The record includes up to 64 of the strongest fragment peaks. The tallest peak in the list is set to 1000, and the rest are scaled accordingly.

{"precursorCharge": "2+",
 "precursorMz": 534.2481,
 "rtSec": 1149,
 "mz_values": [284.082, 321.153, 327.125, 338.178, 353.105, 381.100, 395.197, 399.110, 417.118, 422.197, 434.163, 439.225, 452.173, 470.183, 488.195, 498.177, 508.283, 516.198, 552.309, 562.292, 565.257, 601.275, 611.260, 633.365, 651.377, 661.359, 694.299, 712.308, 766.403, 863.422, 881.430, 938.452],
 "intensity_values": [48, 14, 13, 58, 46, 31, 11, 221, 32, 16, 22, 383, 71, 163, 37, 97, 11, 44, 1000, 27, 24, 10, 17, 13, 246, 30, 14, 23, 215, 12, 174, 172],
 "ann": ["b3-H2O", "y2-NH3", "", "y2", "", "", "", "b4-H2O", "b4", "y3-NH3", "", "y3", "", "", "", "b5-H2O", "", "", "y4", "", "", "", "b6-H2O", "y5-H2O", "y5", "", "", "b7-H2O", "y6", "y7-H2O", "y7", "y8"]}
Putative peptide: EGDDVLTYR, confident, 99%
Modified residues: none
Chemical formula: C45H70N12O18
Theoretical neutral mass: 1066.4931 Da
Cleavages seen: 7 of 8
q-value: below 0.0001
Protein: Pyruvate decarboxylase (PDIGIT_LOCUS11556, A0A9W4UQC2)
Measured neutral mass: 1066.482 Da
Order taken from the database: Y8-R9

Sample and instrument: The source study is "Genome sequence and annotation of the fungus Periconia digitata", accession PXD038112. organism=Periconia digitata. Sample conditions: strain: Y3 (CNCM I-4278); material: mycelium. The digest was prepared with trypsin. Acquisition was done on timsTOF Pro.